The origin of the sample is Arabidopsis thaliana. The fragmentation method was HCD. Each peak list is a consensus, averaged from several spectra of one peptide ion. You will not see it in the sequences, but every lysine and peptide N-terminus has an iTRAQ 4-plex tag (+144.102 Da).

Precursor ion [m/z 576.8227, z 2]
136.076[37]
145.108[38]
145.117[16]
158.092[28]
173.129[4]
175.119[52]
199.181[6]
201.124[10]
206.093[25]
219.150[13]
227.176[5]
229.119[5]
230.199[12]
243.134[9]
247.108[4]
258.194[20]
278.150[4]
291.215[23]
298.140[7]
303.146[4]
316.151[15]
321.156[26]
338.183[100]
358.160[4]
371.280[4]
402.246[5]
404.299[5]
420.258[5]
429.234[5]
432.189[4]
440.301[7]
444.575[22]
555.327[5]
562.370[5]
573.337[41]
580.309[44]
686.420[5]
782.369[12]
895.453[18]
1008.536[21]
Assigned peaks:
y1 +R: 175.119
y2 +Y: 338.183
y4 +LE: 580.309
y6 +SD: 782.369
y7 +L: 895.453
b1 +L: 258.194
b2 +L: 371.280
b4 +SD: 573.337
b5 +L: 686.420
y1-NH3: 158.092
y2-NH3: 321.156
b3-H2O: 440.301
b4-H2O: 555.327
a1: 230.199
internal LS-CO: 173.129
internal LS: 201.124
internal DL: 229.119
internal LE: 243.134
internal LSD-H2O: 298.140
internal LSD: 316.151
internal DLE: 358.160
internal LSDL: 429.234
imm. Y: 136.076
intact tag: 145.108
Proposed sequence: LLSDLEYR
Match probability: 99%
Modifications: only the fixed ones
Bond coverage: 6 of 7
From protein: UPF0603 protein At1g54780, chloroplastic (At1g54780, Q9ZVL6)
Protein's organism: Arabidopsis thaliana